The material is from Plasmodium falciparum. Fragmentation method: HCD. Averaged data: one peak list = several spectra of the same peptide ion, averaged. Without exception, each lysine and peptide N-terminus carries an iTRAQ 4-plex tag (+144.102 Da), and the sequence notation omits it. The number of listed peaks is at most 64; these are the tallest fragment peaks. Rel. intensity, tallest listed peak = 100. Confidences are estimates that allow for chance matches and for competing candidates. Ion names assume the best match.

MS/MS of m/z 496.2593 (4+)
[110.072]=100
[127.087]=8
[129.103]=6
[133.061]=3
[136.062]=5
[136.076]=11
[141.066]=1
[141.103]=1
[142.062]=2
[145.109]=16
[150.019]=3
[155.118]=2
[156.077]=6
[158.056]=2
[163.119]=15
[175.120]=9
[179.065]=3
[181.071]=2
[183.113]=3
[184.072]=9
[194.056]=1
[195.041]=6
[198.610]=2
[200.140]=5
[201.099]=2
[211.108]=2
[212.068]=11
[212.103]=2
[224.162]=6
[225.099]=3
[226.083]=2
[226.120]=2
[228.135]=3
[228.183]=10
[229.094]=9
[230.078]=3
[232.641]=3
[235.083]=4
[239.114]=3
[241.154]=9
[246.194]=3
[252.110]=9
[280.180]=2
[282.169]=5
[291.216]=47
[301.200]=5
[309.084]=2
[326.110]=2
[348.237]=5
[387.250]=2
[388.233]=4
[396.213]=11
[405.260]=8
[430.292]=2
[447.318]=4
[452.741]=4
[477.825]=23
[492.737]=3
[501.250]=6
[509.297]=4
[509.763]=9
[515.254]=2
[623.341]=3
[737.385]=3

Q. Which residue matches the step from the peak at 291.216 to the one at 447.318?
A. Difference 156.102, in line with arginine (R) (residue mass 156.101).

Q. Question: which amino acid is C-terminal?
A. Residue: lysine (K).

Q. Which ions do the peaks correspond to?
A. 110.072: imm(H) | 145.109: intact tag | 198.610: b2++ | 200.140: NI-CO internal | 201.099: NN-CO internal | 224.162: y2++ | 228.135: NI internal | 229.094: NN internal | 230.078: ND internal | 282.169: b1 | 291.216: y1 | 396.213: b2 | 430.292: y2-NH3 | 447.318: y2 | 452.741: y6++ | 501.250: y7-NH3++ | 509.297: b3 | 509.763: y7++ | 623.341: b4 | 737.385: b5

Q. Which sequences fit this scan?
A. HNINNNINNNNDRK
Est. probability: 0.99

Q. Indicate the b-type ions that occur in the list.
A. b1, b2, b3, b4 and b5.